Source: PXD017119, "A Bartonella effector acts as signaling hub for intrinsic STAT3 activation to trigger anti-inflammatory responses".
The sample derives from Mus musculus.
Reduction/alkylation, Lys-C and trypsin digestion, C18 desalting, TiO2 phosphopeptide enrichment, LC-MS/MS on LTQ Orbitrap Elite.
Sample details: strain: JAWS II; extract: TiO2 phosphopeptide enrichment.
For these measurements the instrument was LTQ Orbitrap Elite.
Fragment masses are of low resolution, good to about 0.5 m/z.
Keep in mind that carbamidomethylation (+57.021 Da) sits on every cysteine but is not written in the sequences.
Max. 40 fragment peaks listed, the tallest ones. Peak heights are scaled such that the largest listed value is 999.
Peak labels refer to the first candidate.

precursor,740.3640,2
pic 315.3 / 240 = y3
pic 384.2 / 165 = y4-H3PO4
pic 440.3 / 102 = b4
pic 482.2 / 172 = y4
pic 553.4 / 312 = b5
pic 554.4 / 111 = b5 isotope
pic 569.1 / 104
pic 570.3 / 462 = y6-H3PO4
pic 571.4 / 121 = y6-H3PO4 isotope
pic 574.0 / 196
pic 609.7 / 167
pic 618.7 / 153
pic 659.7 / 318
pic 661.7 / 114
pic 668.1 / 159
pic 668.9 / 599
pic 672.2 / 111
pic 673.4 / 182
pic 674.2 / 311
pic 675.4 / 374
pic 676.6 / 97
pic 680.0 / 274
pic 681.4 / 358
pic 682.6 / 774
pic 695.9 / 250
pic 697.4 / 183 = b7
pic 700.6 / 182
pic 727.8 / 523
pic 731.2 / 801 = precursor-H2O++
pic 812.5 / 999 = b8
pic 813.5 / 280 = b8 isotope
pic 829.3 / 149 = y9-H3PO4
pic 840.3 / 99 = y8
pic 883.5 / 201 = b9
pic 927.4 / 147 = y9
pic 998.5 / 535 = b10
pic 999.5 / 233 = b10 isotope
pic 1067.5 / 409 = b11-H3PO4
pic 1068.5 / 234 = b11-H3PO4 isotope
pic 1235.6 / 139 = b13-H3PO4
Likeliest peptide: RVIAISGDADS[Phospho]PAK
Confidence: almost certain
PTMs: phosphorylation on S11 | Calculated mass: 1478.7130 Da | Mass error: +0.3 ppm | Intensity explained: 54% | Backbone bonds with an ion: 8 of 13 | Source protein: Retinoblastoma-like protein 1 (Rbl1, Q64701) | Location: 1026-1039 | Taxon: Mus musculus | Measured neutral mass: 1478.713 Da | Order taken from the database: R1-A4, P12-K14